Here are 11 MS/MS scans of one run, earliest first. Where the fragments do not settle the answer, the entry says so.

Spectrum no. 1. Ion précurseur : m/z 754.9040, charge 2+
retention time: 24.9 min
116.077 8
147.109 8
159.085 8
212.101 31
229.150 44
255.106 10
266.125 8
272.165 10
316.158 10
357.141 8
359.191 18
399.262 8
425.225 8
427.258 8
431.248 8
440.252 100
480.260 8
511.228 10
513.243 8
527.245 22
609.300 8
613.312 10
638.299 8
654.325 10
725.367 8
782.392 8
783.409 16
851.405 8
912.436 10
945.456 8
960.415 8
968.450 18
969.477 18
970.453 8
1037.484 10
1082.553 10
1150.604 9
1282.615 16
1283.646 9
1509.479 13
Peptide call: LLAELGEGPTPAPDK picked at isotope +1
Probability correct: 80%
Also possible: none
Assignments:
m/z 147.109: y(1)
m/z 359.191: y(3)
m/z 725.367: y(7)
m/z 782.392: y(8)
m/z 968.450: y(10)
m/z 427.258: b(4)
m/z 783.409: b(8)

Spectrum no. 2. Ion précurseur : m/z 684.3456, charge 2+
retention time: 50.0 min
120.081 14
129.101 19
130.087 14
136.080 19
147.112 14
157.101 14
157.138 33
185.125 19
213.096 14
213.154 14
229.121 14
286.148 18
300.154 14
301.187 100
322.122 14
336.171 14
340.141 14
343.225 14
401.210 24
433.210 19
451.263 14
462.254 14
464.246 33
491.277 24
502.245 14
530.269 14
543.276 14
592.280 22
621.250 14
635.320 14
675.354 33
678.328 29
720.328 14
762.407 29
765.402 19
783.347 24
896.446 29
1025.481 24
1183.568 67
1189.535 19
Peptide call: AIGTEIEW[+3.9949]YPGK
Probability correct: 90%
Also possible: none
Mods: oxidation to kynurenine on W8 | Theoretical neutral mass: 1366.6769 Da | Cleavages seen: 6 of 11
Assignments:
m/z 147.112: y(1)
m/z 301.187: y(3)
m/z 464.246: y(4)
m/z 896.446: y(7)
m/z 1025.481: y(8)
m/z 1183.568: y(10)
m/z 592.280: y(10)^2
m/z 185.125: b(2)
m/z 129.101: y(1)-18
m/z 130.087: y(1)-17

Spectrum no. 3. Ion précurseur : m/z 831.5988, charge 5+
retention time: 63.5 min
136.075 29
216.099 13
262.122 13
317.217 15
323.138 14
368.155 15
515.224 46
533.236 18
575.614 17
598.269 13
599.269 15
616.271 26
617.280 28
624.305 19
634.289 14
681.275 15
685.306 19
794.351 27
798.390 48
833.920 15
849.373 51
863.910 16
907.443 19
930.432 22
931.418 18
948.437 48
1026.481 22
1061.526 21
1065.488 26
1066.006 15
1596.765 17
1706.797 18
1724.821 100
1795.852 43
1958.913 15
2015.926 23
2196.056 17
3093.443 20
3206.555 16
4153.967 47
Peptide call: EAANFTSQVIIM[+15.9949]NHPGQIGNGYAPVLDC[+305.0682]HTSHIAVK
Probability correct: 20%
Also possible: EAANFTSQVIIMNHP[+15.9949]GQIGNGYAPVLDC[+305.0682]HTSHIAVK - 10%
The fragments leave the site open.
Assignments for the leading candidate:
m/z 317.217: y(3)
m/z 1724.821: y(13)
m/z 575.614: y(13)^3
m/z 1795.852: y(14)
m/z 1958.913: y(15)
m/z 2015.926: y(16)
m/z 1065.488: y(17)^2
m/z 3093.443: y(26)
m/z 3206.555: y(27)
m/z 533.236: b(5)
m/z 634.289: b(6)
m/z 849.373: b(8)
m/z 948.437: b(9)
m/z 1061.526: b(10)
m/z 863.910: b(16)^2
m/z 2196.056: b(21)
m/z 1706.797: y(13)-18
m/z 368.155: b(4)-18
m/z 515.224: b(5)-18
m/z 616.271: b(6)-18
m/z 930.432: b(9)-18
m/z 931.418: b(9)-17
m/z 4153.967: precursor
m/z 216.099: internal SQ
m/z 136.075: Y immonium

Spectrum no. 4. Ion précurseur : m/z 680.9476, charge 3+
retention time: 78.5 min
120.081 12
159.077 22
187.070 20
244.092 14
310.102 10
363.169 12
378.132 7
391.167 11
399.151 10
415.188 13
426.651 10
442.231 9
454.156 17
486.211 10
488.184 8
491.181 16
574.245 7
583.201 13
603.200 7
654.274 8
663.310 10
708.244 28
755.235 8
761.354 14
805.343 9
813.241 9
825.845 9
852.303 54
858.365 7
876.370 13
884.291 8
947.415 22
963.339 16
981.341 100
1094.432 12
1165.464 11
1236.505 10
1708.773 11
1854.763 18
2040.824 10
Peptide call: DAGFDDLAAALPADDC[+305.0682]R
Probability correct: 90%
Also possible: none
Mods: glutathionylation on C16 | Theoretical neutral mass: 2039.8201 Da | Cleavages seen: 11 of 16
Assignments:
m/z 583.201: y(2)
m/z 813.241: y(4)
m/z 884.291: y(5)
m/z 981.341: y(6)
m/z 491.181: y(6)^2
m/z 1094.432: y(7)
m/z 1165.464: y(8)
m/z 1236.505: y(9)
m/z 654.274: y(10)^2
m/z 825.845: y(13)^2
m/z 1854.763: y(15)
m/z 187.070: b(2)
m/z 244.092: b(3)
m/z 391.167: b(4)
m/z 805.343: b(8)
m/z 876.370: b(9)
m/z 947.415: b(10)
m/z 963.339: y(6)-18
m/z 488.184: b(5)-18
m/z 603.200: b(6)-18
m/z 858.365: b(9)-18
m/z 159.077: a(2)
m/z 363.169: a(4)
m/z 2040.824: precursor
m/z 378.132: internal FDD
m/z 399.151: internal PADD
m/z 120.081: F immonium

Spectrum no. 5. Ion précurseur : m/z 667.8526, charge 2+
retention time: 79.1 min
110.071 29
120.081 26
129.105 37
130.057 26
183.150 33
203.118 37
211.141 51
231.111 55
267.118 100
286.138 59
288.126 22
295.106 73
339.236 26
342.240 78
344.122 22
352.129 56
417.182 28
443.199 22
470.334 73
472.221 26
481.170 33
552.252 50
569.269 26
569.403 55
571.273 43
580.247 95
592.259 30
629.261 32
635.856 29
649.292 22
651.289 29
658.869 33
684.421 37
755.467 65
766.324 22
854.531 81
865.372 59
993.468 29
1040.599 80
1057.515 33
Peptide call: M[+15.9949]FGEVADVKPLL
Probability correct: 99%
Also possible: none
Mods: oxidation on M1 | Theoretical neutral mass: 1333.6952 Da | Cleavages seen: 8 of 11
Assignments:
m/z 342.240: y(3)
m/z 470.334: y(4)
m/z 569.403: y(5)
m/z 684.421: y(6)
m/z 755.467: y(7)
m/z 854.531: y(8)
m/z 1040.599: y(10)
m/z 295.106: b(2)
m/z 352.129: b(3)
m/z 481.170: b(4)
m/z 580.247: b(5)
m/z 651.289: b(6)
m/z 865.372: b(8)
m/z 993.468: b(9)
m/z 231.111: b(2)-64
m/z 267.118: a(2)
m/z 552.252: a(5)
m/z 635.856: precursor-64^2
m/z 286.138: internal GEV
m/z 339.236: internal KPL
m/z 120.081: F immonium

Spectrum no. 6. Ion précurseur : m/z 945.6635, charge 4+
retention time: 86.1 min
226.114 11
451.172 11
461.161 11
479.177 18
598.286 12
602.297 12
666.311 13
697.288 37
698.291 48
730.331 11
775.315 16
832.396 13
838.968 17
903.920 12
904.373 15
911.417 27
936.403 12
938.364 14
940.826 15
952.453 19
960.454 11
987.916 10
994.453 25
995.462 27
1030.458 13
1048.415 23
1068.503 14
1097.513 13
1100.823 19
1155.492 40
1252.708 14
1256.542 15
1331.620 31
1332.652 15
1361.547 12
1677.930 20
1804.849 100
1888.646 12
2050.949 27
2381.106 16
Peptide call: ESDFPAGAEGSPFS[+79.9663]PTAM[+15.9949]VPYGGVPHHQFSPYYR picked at isotope +1
Probability correct: 65%
Also possible: ESDFPAGAEGS[+79.9663]PFSPTAM[+15.9949]VPYGGVPHHQFSPYYR picked at isotope +1 - 15%
The fragments leave the site open.
Assignments for the leading candidate:
m/z 832.396: y(6)
m/z 960.454: y(7)
m/z 1097.513: y(8)
m/z 1331.620: y(10)
m/z 666.311: y(10)^2
m/z 1804.849: y(15)
m/z 602.297: y(15)^3
m/z 952.453: y(16)^2
m/z 2050.949: y(17)
m/z 1100.823: y(30)^3
m/z 479.177: b(4)
m/z 775.315: b(8)
m/z 904.373: b(9)
m/z 1048.415: b(11)
m/z 461.161: b(4)-18
m/z 1361.547: b(14)-98

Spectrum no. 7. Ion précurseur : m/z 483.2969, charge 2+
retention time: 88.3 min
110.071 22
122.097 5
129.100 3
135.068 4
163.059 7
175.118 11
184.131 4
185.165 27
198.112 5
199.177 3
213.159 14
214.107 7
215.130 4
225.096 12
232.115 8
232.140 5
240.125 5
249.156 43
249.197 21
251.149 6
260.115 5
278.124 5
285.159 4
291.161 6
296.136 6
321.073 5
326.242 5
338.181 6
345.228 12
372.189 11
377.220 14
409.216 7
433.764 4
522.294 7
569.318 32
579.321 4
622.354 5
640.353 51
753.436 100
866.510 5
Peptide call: VILASHLGR
Probability correct: 99%
Also possible: none
Mods: none | Theoretical neutral mass: 964.5818 Da | Cleavages seen: 7 of 8
Assignments:
m/z 175.118: y(1)
m/z 232.140: y(2)
m/z 345.228: y(3)
m/z 569.318: y(5)
m/z 285.159: y(5)^2
m/z 640.353: y(6)
m/z 753.436: y(7)
m/z 377.220: y(7)^2
m/z 866.510: y(8)
m/z 433.764: y(8)^2
m/z 213.159: b(2)
m/z 326.242: b(3)
m/z 185.165: a(2)
m/z 225.096: internal SH
m/z 251.149: internal HL
m/z 278.124: internal ASH-18
m/z 296.136: internal ASH
m/z 338.181: internal SHL
m/z 409.216: internal LASH
m/z 110.071: H immonium

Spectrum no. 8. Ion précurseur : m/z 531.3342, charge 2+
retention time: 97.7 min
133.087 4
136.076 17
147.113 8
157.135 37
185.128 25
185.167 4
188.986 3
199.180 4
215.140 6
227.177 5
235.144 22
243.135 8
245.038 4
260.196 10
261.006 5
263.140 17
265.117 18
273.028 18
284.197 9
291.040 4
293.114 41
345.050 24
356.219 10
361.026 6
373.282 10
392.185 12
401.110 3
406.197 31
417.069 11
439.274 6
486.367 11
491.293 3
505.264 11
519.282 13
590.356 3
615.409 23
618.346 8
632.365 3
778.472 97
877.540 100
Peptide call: ALVYELLIK
Probability correct: 99%
Also possible: none
Mods: none | Theoretical neutral mass: 1060.6532 Da | Cleavages seen: 7 of 8
Assignments:
m/z 147.113: y(1)
m/z 260.196: y(2)
m/z 373.282: y(3)
m/z 486.367: y(4)
m/z 615.409: y(5)
m/z 778.472: y(6)
m/z 877.540: y(7)
m/z 439.274: y(7)^2
m/z 185.128: b(2)
m/z 284.197: b(3)
m/z 157.135: a(2)
m/z 199.180: internal LL-28
m/z 215.140: internal EL-28
m/z 227.177: internal LL
m/z 235.144: internal VY-28
m/z 243.135: internal EL
m/z 263.140: internal VY
m/z 265.117: internal YE-28
m/z 293.114: internal YE
m/z 356.219: internal ELL
m/z 392.185: internal VYE
m/z 406.197: internal YEL
m/z 505.264: internal LVYE
m/z 519.282: internal YELL
m/z 136.076: Y immonium

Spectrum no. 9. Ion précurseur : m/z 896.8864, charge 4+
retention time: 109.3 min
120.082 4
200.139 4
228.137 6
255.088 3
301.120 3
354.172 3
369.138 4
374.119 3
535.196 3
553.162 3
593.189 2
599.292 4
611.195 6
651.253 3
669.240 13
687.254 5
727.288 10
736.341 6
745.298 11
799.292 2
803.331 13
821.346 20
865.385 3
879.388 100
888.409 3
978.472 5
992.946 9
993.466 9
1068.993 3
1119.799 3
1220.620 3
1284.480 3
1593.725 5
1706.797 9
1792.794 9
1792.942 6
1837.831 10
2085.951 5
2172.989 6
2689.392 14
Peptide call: NLPSDS[+79.9663]PSFSGDQSTFMLDEELELEHAEHSR
Probability correct: 45%
Also possible: NLPS[+79.9663]DSPSFSGDQSTFMLDEELELEHAEHSR - 10%; DLPSNS[+79.9663]PSFSGDQSTFMLDEELELEHAEHSR - 10%; NLPSDSPS[+79.9663]FSGDQSTFMLDEELELEHAEHSR - 10%
Assignments for the leading candidate:
m/z 599.292: y(5)
m/z 736.341: y(6)
m/z 865.385: y(7)
m/z 978.472: y(8)
m/z 1220.620: y(10)
m/z 1593.725: y(13)
m/z 1706.797: y(14)
m/z 1837.831: y(15)
m/z 992.946: y(16)^2
m/z 2085.951: y(17)
m/z 2172.989: y(18)
m/z 1119.799: y(29)^3
m/z 228.137: b(2)
m/z 1284.480: b(12)
m/z 200.139: a(2)
m/z 374.119: internal DEE
m/z 120.082: F immonium

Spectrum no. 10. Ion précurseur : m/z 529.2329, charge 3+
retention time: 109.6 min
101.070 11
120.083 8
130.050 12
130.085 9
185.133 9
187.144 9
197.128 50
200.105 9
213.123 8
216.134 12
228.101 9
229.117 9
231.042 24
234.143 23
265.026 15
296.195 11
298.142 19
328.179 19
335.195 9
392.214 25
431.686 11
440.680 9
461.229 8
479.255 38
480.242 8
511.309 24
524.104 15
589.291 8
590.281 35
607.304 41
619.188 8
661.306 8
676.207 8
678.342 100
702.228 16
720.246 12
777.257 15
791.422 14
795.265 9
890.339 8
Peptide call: DC[+305.0682]LGTIAQSGTSK
Probability correct: 90%
Also possible: none
Mods: glutathionylation on C2 | Theoretical neutral mass: 1584.6760 Da | Cleavages seen: 8 of 12
Assignments:
m/z 234.143: y(2)
m/z 335.195: y(3)
m/z 392.214: y(4)
m/z 479.255: y(5)
m/z 607.304: y(6)
m/z 678.342: y(7)
m/z 791.422: y(8)
m/z 524.104: b(2)
m/z 795.265: b(5)
m/z 130.085: y(1)-17
m/z 216.134: y(2)-18
m/z 461.229: y(5)-18
m/z 589.291: y(6)-18
m/z 590.281: y(6)-17
m/z 661.306: y(7)-17
m/z 619.188: b(3)-18
m/z 676.207: b(4)-18
m/z 777.257: b(5)-18
m/z 890.339: b(6)-18
m/z 101.070: Q immonium

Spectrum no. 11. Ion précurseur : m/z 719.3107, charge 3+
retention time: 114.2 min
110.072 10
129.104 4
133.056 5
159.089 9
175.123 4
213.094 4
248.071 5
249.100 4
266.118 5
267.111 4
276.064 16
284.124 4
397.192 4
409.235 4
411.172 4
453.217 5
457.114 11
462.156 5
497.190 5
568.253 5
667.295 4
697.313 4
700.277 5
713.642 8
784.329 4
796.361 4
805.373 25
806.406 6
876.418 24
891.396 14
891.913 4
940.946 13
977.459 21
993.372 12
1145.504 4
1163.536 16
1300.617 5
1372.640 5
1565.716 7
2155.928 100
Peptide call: N[+0.9840]C[+57.0215]VSEHGAHWTAGYC[+57.0215]HLR
Probability correct: 99%
Also possible: none
Mods: deamidation on N1, carbamidomethylation on C2 and carbamidomethylation on C15 | Theoretical neutral mass: 2154.9112 Da | Cleavages seen: 9 of 17
Assignments:
m/z 805.373: y(6)
m/z 876.418: y(7)
m/z 977.459: y(8)
m/z 1163.536: y(9)
m/z 1300.617: y(10)
m/z 1565.716: y(13)
m/z 891.396: y(15)^2
m/z 940.946: y(16)^2
m/z 276.064: b(2)
m/z 462.156: b(4)
m/z 993.372: b(9)
m/z 497.190: b(9)^2
m/z 248.071: a(2)
m/z 713.642: precursor-17^3
m/z 110.072: H immonium
m/z 159.089: W immonium

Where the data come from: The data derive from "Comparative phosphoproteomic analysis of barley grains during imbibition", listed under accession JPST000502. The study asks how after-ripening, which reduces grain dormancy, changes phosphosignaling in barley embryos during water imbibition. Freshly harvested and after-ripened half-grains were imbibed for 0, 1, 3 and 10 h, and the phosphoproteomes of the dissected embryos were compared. Digest: trypsin. The peptides were measured on TripleTOF 5600.